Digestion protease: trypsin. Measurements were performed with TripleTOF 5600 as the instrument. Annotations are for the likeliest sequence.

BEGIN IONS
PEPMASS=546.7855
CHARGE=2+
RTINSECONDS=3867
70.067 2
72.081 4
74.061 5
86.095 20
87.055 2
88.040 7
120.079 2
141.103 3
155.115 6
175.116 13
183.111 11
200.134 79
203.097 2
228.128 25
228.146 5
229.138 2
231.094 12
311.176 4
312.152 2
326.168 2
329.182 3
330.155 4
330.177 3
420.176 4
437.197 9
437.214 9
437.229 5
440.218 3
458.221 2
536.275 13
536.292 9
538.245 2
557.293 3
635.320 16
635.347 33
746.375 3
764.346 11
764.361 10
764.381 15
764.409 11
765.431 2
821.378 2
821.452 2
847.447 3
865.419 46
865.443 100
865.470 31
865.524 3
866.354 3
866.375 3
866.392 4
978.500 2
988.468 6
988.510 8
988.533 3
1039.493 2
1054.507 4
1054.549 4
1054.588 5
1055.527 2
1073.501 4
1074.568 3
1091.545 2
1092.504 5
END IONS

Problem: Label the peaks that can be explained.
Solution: 72.081 = Imm-V; 74.061 = Imm-T; 86.095 = Imm-L/I; 87.055 = a1; 88.040 = Imm-D; 120.079 = Imm-F; 175.116 = y1; 200.134 = a2; 203.097 = int(TE-CO); 228.128 = b2; 231.094 = int(TE); 311.176 = b3-H2O; 312.152 = b3-NH3; 329.182 = b3; 420.176 = y3-NH3; 437.214 = y3; 440.218 = b4-H2O; 458.221 = b4; 536.275 = y4; 557.293 = b5; 635.347 = y5; 746.375 = y6-H2O; 764.381 = y6; 847.447 = y7-H2O; 865.443 = y7; 978.500 = y8

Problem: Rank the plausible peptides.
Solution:
1. NITEVVFDR, firm

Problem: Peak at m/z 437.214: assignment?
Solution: The peak at m/z 437.214 is the ion y3, which here means the last 3 residues (FDR), charge 1+.

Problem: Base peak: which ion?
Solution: The peak at m/z 865.443 comes from y7, that is, the last 7 residues (TEVVFDR), charge 1+.

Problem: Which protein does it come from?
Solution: Large ribosomal subunit protein uL18 (rplR, A5VLI9, Limosilactobacillus reuteri), residues 87 to 95.

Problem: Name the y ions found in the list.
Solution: y1, y3, y4, y5, y6, y7 and y8.